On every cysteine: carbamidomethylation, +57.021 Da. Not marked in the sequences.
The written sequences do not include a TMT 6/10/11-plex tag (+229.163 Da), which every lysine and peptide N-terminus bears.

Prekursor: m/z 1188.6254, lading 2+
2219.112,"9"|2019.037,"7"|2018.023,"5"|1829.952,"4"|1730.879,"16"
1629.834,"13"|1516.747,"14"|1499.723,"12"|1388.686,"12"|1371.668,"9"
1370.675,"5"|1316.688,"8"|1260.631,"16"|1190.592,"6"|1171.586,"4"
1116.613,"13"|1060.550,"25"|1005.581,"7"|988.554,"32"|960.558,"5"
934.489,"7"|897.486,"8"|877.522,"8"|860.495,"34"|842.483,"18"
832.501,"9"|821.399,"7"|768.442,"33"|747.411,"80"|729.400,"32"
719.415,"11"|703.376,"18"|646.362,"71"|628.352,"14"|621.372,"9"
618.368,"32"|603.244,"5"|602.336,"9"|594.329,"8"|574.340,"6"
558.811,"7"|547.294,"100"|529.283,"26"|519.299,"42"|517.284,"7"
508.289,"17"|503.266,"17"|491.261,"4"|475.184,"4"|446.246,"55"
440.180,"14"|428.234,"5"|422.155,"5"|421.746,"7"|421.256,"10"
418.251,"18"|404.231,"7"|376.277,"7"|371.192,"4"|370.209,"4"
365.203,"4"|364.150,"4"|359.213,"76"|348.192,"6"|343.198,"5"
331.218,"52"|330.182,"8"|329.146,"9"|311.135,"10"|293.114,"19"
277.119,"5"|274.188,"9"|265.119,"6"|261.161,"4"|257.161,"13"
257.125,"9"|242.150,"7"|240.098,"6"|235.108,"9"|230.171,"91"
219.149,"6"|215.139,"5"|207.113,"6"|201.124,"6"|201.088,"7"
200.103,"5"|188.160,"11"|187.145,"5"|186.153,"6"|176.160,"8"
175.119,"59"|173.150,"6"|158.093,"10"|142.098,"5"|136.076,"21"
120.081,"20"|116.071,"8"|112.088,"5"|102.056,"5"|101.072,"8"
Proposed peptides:
  ESTVTLQQAEYEFLSFVR, 0.99
Modifications: only the fixed ones; Molecular formula: C105[13C]4H167N24[15N]O34; Calculated monoisotopic mass: 2375.2212 Da; Mass error: +6.3 ppm; Share of listed intensity explained: 87%; Backbone bonds with an ion: 16 of 17; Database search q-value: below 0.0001; Taxon: Mus musculus; Neutral mass: 2375.236 Da
Matched peaks:
* 175.12 = y1
* 274.19 = y2
* 421.26 = y3
* 508.29 = y4
* 621.37 = y5
* 768.44 = y6
* 897.49 = y7
* 1060.55 = y8
* 1260.63 = y10
* 1388.69 = y11
* 1516.75 = y12
* 1629.83 = y13
* 1730.88 = y14
* 1829.95 = y15
* 2018.02 = y17
* 359.21 = b1
* 446.25 = b2
* 547.29 = b3
* 646.36 = b4
* 747.41 = b5
* 860.50 = b6
* 988.55 = b7
* 1116.61 = b8
* 1316.69 = b10
* 158.09 = y1-NH3
* 257.16 = y2-NH3
* 404.23 = y3-NH3
* 491.26 = y4-NH3
* 1171.59 = y9-H2O
* 1370.68 = y11-H2O
* 1371.67 = y11-NH3
* 1499.72 = y12-NH3
* 428.23 = b2-H2O
* 529.28 = b3-H2O
* 628.35 = b4-H2O
* 729.40 = b5-H2O
* 842.48 = b6-H2O
* 331.22 = a1
* 418.25 = a2
* 519.30 = a3
* 618.37 = a4
* 719.42 = a5
* 832.50 = a6
* 960.56 = a7
* 187.15 = internal TL-CO
* 200.10 = internal QA
* 201.09 = internal AE
* 201.12 = internal TV
* 207.11 = internal SF-CO
* 215.14 = internal TL
* 235.11 = internal SF
* 242.15 = internal LQ
* 257.13 = internal QQ
* 261.16 = internal FL
* 265.12 = internal EY-CO
* 277.12 = internal EF
* 293.11 = internal EY
* 311.14 = internal QAE-H2O
* 329.15 = internal QAE
* 330.18 = internal FLS-H2O
* 343.20 = internal TLQ
* 348.19 = internal FLS
* 364.15 = internal AEY
* 370.21 = internal LQQ
* 422.16 = internal EYE
* 440.18 = internal YEF
* 101.07 = imm. Q
* 102.06 = imm. E
* 112.09 = imm. R-NH3
* 120.08 = imm. F
* 136.08 = imm. Y
* 230.17 = whole tag
* 2019.04 = y17 iso1

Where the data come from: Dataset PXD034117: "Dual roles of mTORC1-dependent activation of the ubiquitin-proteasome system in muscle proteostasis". This sample is of Mus musculus origin. Sample conditions: material: skeletal muscle. Protein digestion was performed with trypsin. Measured on Q Exactive HF.